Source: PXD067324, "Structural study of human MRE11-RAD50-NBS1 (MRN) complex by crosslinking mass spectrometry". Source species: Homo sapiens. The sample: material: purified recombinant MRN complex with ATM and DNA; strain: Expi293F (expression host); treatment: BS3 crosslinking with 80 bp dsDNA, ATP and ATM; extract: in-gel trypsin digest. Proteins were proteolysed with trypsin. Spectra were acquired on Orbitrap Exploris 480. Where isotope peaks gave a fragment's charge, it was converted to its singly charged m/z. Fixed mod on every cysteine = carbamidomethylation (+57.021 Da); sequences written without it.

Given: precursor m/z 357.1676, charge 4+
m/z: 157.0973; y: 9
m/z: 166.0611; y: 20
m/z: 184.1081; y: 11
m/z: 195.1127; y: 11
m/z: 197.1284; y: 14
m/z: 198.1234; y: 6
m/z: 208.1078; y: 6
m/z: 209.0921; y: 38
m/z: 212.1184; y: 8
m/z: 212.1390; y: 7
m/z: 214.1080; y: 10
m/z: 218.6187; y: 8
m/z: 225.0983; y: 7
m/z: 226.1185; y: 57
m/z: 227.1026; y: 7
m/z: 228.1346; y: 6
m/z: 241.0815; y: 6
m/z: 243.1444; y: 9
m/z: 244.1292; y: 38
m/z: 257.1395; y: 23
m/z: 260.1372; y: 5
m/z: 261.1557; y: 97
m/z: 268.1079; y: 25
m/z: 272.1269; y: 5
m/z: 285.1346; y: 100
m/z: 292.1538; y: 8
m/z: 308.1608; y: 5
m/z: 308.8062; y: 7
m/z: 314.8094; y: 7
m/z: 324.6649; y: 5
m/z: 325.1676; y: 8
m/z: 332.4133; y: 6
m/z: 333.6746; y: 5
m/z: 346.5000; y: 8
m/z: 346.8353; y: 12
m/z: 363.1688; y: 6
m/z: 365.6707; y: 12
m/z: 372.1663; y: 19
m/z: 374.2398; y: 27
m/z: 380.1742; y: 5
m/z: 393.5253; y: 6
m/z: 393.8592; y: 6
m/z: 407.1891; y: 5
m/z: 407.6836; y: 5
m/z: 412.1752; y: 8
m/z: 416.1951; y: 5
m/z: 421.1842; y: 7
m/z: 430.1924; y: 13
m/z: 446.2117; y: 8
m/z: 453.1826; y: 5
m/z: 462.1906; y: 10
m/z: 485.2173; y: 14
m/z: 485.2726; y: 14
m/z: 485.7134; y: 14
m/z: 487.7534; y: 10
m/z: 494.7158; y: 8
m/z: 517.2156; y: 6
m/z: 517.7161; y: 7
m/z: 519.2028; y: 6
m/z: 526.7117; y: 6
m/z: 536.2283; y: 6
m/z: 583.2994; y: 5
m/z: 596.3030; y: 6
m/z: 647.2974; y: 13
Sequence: FHSM(+15.99)KM(+15.99)EEINK
P(correct): 0.99
Could also be: n/a
Monoisotopic mass: 1424.6428 Da
Error: -1.1 ppm
Share of listed intensity explained: 45%
Bond coverage: 7 of 10
Protein match: DNA repair protein RAD50 (RAD50, Q92878)
Organism: Homo sapiens
Observed mass: 1424.641 Da
Identified fragments:
225.0983 → int HS
228.1346 → int IN
243.1444 → y2-H2O
244.1292 → y2-NH3
257.1395 → a2
261.1557 → y2
285.1346 → b2
363.1688 → int SM(+15.99)K
372.1663 → b3
374.2398 → y3
453.1826 → b7-H2O++
462.1906 → b7++
485.2726 → y4-H2O
519.2028 → b4
526.7117 → b8++
583.2994 → b5-CH4SO
647.2974 → b5